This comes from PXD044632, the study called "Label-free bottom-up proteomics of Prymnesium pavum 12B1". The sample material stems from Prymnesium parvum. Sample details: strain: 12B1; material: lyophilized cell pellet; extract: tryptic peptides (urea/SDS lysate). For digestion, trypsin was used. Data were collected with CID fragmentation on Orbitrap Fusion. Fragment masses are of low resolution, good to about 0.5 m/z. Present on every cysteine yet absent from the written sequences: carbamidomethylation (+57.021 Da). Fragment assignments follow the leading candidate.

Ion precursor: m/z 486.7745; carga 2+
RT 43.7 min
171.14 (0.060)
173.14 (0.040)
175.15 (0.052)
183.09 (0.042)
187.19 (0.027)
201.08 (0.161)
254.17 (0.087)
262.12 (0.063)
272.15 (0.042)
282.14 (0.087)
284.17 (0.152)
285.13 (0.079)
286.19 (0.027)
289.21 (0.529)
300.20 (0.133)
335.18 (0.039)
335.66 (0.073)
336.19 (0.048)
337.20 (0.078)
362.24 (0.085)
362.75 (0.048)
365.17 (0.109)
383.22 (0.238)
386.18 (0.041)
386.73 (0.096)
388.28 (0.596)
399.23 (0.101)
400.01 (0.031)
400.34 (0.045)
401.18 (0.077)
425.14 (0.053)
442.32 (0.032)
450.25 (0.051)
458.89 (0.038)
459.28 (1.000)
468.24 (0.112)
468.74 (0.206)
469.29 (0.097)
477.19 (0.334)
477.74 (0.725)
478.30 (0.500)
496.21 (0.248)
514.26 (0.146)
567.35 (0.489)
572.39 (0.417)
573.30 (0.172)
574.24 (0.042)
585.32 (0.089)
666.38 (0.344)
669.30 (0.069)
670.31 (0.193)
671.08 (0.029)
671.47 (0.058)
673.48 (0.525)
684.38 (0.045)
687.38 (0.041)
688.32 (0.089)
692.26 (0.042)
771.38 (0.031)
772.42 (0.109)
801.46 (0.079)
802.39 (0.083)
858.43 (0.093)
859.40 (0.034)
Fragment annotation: 175.15 -> y1; 289.21 -> y2; 388.28 -> y3; 459.28 -> y4; 572.39 -> y5; 673.48 -> y6; 337.20 -> y6^2+; 772.42 -> y7; 386.73 -> y7^2+; 201.08 -> b2; 300.20 -> b3; 401.18 -> b4; 514.26 -> b5; 585.32 -> b6; 684.38 -> b7; 442.32 -> y4-NH3; 183.09 -> b2-H2O; 282.14 -> b3-H2O; 383.22 -> b4-H2O; 496.21 -> b5-H2O; 567.35 -> b6-H2O; 666.38 -> b7-H2O; 173.14 -> a2; 477.74 -> precursor-H2O^2+; 573.30 -> y5 13C
Sequence: EAVTLAVNR
How sure: high, 99%
Mass error: -5.7 ppm
Source protein: T-complex protein 1 subunit eta (AB1Y20_012104, A0AB34IPZ6)
Location: 133-141
Stretches of unproven order: E1-A2